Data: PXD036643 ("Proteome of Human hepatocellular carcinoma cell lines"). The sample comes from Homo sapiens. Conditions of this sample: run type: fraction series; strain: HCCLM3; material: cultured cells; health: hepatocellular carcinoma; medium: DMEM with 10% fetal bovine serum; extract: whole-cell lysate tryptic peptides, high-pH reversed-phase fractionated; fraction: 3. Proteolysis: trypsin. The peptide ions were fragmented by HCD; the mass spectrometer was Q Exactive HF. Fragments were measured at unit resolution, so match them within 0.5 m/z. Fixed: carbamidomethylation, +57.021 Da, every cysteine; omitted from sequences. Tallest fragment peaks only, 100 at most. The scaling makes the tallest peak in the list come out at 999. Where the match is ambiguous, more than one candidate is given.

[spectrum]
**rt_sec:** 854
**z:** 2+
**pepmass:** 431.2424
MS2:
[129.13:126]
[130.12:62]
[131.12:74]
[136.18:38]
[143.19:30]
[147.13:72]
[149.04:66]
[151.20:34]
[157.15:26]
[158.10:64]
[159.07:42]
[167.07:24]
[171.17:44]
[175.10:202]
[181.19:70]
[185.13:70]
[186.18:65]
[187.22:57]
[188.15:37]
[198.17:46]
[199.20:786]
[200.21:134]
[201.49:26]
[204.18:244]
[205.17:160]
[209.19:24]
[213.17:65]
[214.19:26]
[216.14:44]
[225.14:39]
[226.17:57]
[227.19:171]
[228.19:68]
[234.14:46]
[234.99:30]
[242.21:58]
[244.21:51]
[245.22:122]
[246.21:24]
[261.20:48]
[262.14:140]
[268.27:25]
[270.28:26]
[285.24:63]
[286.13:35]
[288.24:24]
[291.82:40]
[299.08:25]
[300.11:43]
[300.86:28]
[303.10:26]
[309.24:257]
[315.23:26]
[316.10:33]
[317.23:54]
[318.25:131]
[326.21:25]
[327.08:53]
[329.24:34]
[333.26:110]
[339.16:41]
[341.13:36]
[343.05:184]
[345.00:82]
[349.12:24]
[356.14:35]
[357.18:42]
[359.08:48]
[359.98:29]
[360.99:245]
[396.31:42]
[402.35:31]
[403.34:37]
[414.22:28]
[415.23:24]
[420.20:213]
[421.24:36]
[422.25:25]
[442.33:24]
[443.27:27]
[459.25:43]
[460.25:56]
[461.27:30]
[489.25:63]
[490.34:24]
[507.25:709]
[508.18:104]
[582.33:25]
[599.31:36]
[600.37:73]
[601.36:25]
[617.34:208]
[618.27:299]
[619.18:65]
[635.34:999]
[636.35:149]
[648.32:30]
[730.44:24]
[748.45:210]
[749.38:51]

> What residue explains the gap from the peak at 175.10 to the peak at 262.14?
The gap is 87.04, which matches serine (S), residue mass 87.03.

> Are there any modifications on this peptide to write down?
No, none to report.

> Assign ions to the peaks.
175.10: y1 +R
262.14: y2 +S
333.26: y3 +A
420.20: y4 +S
507.25: y5 +S
635.34: y6 +Q
318.25: y6++
748.45: y7 +L
227.19: b2 +LL
442.33: b4 +QS
600.37: b6 +SA
157.15: y1-H2O
158.10: y1-NH3
315.23: y3-H2O
489.25: y5-H2O
617.34: y6-H2O
618.27: y6-NH3
309.24: y6-H2O++
730.44: y7-H2O
209.19: b2-H2O
582.33: b6-H2O
199.20: a2
245.22: y2-NH3 or y5-H2O++
421.24: y4 isotope
508.18: y5 isotope
601.36: b6 isotope
619.18: y6-NH3 isotope
636.35: y6 isotope
749.38: y7 isotope

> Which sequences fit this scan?
1. LLQSSASR [very high]

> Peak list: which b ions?
b2, b4 and b6.